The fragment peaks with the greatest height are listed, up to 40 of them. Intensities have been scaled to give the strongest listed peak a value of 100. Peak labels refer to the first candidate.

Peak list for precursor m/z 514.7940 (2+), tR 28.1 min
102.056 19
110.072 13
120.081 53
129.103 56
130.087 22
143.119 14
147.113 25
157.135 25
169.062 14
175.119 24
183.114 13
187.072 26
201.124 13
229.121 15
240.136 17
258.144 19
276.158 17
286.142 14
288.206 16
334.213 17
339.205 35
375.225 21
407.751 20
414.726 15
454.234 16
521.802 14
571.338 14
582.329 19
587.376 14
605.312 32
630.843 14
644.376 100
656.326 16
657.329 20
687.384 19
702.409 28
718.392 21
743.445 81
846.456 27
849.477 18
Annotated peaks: 102.056 is a_1 | 169.062 is b_2-H2O | 175.119 is y_1 | 187.072 is b_2 | 258.144 is a_3 | 286.142 is b_3 | 288.206 is y_2 | 644.376 is y_5 | 743.445 is y_6
Assignment: EGVVENLLR
Reliability: 0.98
Next best: none close
Formula: C44H77N13O15
Calculated monoisotopic mass: 1027.5662 Da
Cleavages seen: 5 of 8
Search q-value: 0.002
Measured neutral mass: 1027.573 Da
Peptide ends: one end was not made by the enzyme
Order not shown by the fragments: E1-G2, E5-L7

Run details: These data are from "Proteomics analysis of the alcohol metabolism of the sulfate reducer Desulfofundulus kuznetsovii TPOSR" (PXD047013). Organism(s): Desulfofundulus sp. TPOSR. Sample details: strain: TPOSR (DSM 110707); genome: GCF_011393055.1; material: cells; treatment: methanol (20 mM) as electron donor; time: mid-exponential phase. Digest: trypsin. Recorded with HCD fragmentation (instrument: Orbitrap Exploris 480).